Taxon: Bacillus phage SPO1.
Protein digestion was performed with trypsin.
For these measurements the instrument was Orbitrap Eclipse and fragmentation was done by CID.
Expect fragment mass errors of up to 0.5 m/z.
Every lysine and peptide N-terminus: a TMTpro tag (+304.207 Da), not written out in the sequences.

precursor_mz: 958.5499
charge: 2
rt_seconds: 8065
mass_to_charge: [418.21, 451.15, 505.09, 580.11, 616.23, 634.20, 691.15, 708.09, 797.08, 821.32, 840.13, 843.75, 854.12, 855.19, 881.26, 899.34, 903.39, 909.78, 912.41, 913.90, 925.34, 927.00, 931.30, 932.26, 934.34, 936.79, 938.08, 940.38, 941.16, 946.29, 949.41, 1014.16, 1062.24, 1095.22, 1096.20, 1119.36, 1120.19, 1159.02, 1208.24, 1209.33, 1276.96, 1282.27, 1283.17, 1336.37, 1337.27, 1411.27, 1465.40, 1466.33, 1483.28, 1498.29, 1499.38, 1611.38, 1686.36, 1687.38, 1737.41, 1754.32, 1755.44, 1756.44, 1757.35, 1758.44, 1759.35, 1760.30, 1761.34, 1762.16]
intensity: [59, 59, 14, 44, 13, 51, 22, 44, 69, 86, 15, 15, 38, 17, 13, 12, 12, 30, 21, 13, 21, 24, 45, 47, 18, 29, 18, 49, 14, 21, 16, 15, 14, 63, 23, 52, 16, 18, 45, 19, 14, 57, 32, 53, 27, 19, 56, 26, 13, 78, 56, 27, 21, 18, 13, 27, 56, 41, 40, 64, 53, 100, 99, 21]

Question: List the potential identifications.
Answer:
* LSEYGLQLQEK - 0.99

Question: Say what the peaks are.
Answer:
m/z 418.21: b1+
m/z 451.15: y1+
m/z 505.09: b2+
m/z 580.11: y2+
m/z 616.23: b3-H2O+
m/z 634.20: b3+
m/z 691.15: y3-NH3+
m/z 708.09: y3+
m/z 797.08: b4+
m/z 821.32: y4+
m/z 854.12: b5+
m/z 855.19: b5+ 13C
m/z 1062.24: y6+
m/z 1095.22: b7+
m/z 1096.20: b7+ 13C
m/z 1119.36: y7+
m/z 1120.19: y7+ 13C
m/z 1208.24: b8+
m/z 1209.33: b8+ 13C
m/z 1282.27: y8+
m/z 1283.17: y8+ 13C
m/z 1336.37: b9+
m/z 1337.27: b9+ 13C
m/z 1465.40: b10+
m/z 1466.33: b10+ 13C

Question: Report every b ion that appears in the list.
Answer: b1, b2, b3, b4, b5, b7, b8, b9 and b10.